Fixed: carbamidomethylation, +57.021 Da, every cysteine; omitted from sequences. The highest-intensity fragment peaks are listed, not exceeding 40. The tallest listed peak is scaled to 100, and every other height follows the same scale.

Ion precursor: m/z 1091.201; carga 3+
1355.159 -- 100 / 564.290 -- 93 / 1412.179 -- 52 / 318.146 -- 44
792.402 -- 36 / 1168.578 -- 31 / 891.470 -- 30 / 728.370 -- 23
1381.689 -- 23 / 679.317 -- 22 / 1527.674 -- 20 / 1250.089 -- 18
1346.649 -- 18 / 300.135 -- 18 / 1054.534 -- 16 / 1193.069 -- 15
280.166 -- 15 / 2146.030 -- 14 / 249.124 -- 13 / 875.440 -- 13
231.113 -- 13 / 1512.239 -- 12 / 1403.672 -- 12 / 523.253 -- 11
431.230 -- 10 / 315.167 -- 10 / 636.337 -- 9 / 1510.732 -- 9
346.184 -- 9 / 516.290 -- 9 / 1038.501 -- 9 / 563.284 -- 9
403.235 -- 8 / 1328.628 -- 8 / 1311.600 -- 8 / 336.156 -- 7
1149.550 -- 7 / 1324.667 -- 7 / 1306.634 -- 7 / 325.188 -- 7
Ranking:
1. FTSINPLNSSTRQEWEGGVNYVIDGFNAR (very high)
PTMs: none | Intensity explained: 78% | Cleavages seen: 17 of 28 | Species: Candidatus Nitrospira | Neutral mass: 3270.581 Da | Order not shown by the fragments: F1-T2, S10-W15, G18-V19, G25-R29
Peak labels: 564.29 = y(5); 679.32 = y(6); 792.40 = y(7); 891.47 = y(8); 1054.53 = y(9); 1168.58 = y(10); 1324.67 = y(12); 1381.69 = y(13); 1510.73 = y(14); 1149.55 = y(20)++; 1193.07 = y(21)++; 1250.09 = y(22)++; 1306.63 = y(23)++; 1355.16 = y(24)++; 1412.18 = y(25)++; 1512.24 = y(27)++; 249.12 = b(2); 336.16 = b(3); 563.28 = b(5); 1346.65 = y(24)-NH3++; 1403.67 = y(25)-NH3++; 231.11 = b(2)-H2O; 318.15 = b(3)-H2O; 431.23 = b(4)-H2O; 315.17 = internal SIN; 325.19 = internal INP

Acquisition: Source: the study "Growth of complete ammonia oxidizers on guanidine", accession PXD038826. The sample was sourced from Candidatus Nitrospira inopinata. Digestion was done with trypsin. Tandem mass spectra were obtained on Q Exactive HF by means of HCD fragmentation.